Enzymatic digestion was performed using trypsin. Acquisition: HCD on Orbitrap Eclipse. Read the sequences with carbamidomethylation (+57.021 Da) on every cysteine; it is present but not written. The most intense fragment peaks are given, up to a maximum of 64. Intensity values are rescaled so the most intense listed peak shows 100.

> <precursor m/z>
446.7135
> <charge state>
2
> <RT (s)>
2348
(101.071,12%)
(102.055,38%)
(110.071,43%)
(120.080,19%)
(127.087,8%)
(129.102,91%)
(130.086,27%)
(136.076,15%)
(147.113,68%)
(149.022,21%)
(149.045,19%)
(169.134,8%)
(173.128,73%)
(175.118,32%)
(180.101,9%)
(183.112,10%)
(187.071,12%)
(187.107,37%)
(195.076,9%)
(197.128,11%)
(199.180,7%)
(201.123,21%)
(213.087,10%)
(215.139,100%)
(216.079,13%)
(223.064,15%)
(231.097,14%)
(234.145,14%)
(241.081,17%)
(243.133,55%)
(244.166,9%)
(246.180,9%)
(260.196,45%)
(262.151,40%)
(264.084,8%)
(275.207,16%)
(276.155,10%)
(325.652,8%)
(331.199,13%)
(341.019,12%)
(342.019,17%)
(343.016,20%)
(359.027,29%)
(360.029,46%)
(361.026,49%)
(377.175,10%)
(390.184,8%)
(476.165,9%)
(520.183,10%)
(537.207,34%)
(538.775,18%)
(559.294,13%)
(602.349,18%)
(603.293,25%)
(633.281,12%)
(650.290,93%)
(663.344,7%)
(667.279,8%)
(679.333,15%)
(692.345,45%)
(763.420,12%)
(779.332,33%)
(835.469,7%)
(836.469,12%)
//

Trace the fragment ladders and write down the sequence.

Since the precursor at m/z 446.7135 has charge 2+, its neutral mass is 891.412 Da.

y ladder as read from the C-terminus, with water plus a proton (19.018) as the base:
y1 175.118: +156.100 = R
y2 262.151: +87.033 = S
y3 377.175: +115.024 = D
y4 537.207: +160.032 = C(+57.02)
y5 650.290: +113.083 = L/I
y6 779.332: +129.042 = E
Interval from the last y ion to the full peptide (MH+): 113.09 = L/I

The peptide comes out as LELCDSR, calculated mass 891.412 Da. These steps cannot tell L from I.

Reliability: secure
Interpreted peaks:
175.118,y1
262.151,y2
377.175,y3
537.207,y4
650.290,y5
325.652,y5^2
779.332,y6
243.133,b2
520.183,y4-NH3
215.139,a2
102.055,imm. E